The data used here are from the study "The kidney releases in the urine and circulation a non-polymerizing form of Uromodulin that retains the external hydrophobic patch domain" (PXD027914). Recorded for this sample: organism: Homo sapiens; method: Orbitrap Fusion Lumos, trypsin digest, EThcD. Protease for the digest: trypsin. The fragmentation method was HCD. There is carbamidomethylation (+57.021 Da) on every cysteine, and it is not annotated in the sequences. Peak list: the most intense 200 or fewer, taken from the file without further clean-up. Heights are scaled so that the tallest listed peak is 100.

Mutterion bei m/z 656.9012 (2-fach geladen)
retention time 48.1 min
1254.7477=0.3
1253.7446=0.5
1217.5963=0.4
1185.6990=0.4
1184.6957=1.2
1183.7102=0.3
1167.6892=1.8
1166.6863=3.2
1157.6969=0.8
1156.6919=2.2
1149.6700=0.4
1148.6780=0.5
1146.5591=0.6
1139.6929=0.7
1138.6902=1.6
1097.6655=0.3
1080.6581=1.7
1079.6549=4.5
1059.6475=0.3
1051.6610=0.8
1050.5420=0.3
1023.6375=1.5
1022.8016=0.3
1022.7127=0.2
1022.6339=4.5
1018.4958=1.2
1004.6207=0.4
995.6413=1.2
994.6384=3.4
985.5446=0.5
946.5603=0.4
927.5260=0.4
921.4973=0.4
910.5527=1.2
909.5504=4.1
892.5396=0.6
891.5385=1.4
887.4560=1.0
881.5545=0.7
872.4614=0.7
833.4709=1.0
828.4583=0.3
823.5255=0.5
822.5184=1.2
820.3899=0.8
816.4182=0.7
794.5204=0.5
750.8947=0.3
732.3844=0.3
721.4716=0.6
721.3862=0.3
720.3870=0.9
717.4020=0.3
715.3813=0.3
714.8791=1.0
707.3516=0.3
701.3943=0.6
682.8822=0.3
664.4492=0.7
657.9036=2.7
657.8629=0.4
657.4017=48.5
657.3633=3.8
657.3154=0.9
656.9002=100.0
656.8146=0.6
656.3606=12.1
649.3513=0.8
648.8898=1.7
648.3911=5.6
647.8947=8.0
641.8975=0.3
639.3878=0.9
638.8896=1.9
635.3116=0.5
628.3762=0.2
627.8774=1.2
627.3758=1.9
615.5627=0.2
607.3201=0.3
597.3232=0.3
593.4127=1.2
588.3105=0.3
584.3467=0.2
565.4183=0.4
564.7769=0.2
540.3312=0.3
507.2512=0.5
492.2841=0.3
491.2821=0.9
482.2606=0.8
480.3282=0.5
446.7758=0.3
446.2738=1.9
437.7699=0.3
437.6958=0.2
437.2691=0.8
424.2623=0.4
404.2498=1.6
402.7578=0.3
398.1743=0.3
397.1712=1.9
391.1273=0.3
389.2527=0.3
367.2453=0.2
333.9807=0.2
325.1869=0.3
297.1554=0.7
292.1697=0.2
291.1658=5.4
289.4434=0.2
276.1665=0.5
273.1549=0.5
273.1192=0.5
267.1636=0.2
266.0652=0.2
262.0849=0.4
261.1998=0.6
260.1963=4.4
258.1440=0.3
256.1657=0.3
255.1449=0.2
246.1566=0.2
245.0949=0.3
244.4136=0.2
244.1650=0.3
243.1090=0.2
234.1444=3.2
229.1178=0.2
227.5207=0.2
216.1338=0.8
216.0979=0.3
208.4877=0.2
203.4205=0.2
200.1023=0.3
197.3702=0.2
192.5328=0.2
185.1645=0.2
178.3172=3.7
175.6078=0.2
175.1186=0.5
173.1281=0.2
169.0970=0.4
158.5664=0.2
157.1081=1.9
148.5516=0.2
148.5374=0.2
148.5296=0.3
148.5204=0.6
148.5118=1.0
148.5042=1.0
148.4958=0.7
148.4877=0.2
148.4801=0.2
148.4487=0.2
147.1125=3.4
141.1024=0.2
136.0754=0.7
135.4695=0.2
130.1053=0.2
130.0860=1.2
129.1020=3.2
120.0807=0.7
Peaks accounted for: y(1)-18 (129.1020) | y(1)-17 (130.0860) | y(1)-18 M+1 (130.1053) | y(1) (147.1125) | y(2)-18 (216.1338) | y(2) (234.1444) | internal-SLG (258.1440) | y(3)-18 (273.1549) | y(3) (291.1658) | y(3) M+1 (292.1697) | b(3) (367.2453) | b(8)-18^2+ (402.7578) | y(4) (404.2498) | b(9)-18^2+ (446.2738) | b(9)-18^2+ M+1 (446.7758) | b(4) (480.3282) | y(5) (491.2821) | y(5) M+1 (492.2841) | b(11)^2+ (540.3312) | a(5) (565.4183) | b(5) (593.4127) | precursor-18^2+ (647.8947) | precursor-18^2+ M+1 (648.3911) | precursor-18^2+ M+2 (648.8898) | y(7) (649.3513) | precursor^2+ (656.9002) | precursor^2+ M+1 (657.4017) | precursor^2+ M+2 (657.9036) | b(6) (664.4492) | y(8) (720.3870) | y(8) M+1 (721.3862) | b(7) (721.4716) | a(8) (794.5204) | b(8) (822.5184) | b(8) M+1 (823.5255) | y(9) (833.4709) | a(9) (881.5545) | b(9)-18 (891.5385) | b(9)-18 M+1 (892.5396) | b(9) (909.5504) | b(9) M+1 (910.5527) | y(10) (946.5603) | a(10) (994.6384) | a(10) M+1 (995.6413) | b(10)-18 (1004.6207) | b(10) (1022.6339) | b(10) M+1 (1023.6375) | a(11) (1051.6610) | y(11) (1059.6475) | b(11) (1079.6549) | b(11) M+1 (1080.6581) | y(12)-18 (1138.6902) | y(12)-18 M+1 (1139.6929) | b(12)-18 (1148.6780) | y(12) (1156.6919) | y(12) M+1 (1157.6969) | b(12) (1166.6863) | b(12) M+1 (1167.6892)
Suggested sequence: RPLIIAGTSLGSK - 99%
Modified residues: none
Molecular formula: C58H105N17O17
Share of listed intensity explained: 77%
Measured neutral mass: 1311.788 Da
Stretches of unproven order: none